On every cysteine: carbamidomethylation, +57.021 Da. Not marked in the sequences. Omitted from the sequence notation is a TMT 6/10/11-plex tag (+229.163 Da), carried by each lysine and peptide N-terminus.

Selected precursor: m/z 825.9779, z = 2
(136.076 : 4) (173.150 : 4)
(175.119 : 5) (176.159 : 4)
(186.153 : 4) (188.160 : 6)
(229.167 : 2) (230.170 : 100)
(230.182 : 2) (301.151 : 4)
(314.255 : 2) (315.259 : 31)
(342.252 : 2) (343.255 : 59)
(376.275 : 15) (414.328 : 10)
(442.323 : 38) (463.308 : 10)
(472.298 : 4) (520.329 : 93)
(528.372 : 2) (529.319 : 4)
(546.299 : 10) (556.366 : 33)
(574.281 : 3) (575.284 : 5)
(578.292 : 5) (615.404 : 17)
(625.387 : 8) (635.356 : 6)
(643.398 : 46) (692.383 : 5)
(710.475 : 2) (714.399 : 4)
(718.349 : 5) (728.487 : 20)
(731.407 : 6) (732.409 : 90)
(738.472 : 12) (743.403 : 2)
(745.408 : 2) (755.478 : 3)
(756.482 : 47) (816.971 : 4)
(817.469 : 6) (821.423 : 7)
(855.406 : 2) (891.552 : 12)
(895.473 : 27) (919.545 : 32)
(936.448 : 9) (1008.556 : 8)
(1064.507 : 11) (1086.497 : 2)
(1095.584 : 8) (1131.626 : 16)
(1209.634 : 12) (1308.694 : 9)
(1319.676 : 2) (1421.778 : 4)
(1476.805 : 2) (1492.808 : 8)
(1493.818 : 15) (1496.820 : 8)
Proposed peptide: LVNSLYPDGSK
Confidence in the match: almost certain
Other possibilities: none in contention
Modifications: only the fixed ones
Molecular formula: C69[13C]8H125N15[15N]2O22
Error: +1.1 ppm
Cleavages seen: 10 of 10
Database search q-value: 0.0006
From protein: Transgelin (TAGLN, Q01995)
Protein's organism: Homo sapiens
Observed mass: 1649.941 Da
Order not fixed by the main ion series: none
Peak assignments: Imm-Y (136.08) | whole tag (230.17) | int VNS (301.15) | a1 (315.26) | b1 (343.26) | y1 (376.28) | a2 (414.33) | b2 (442.32) | y2 (463.31) | y3 (520.33) | a3 (528.37) | b3 (556.37) | a4 (615.40) | b4-H2O (625.39) | y4 (635.36) | b4 (643.40) | y5-H2O (714.40) | a5 (728.49) | y5 (732.41) | b5-H2O (738.47) | b5 (756.48) | prec-H2O^2+ (816.97) | prec-NH3^2+ (817.47) | a6 (891.55) | y6 (895.47) | b6 (919.55) | y7 (1008.56) | y8 (1095.58) | b8 (1131.63) | y9 (1209.63) | y10 (1308.69)

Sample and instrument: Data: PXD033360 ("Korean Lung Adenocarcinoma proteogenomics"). In terms of species, the sample is from Homo sapiens. Digestion was done with trypsin. Peptides were fragmented with HCD and the spectra were recorded on Q Exactive.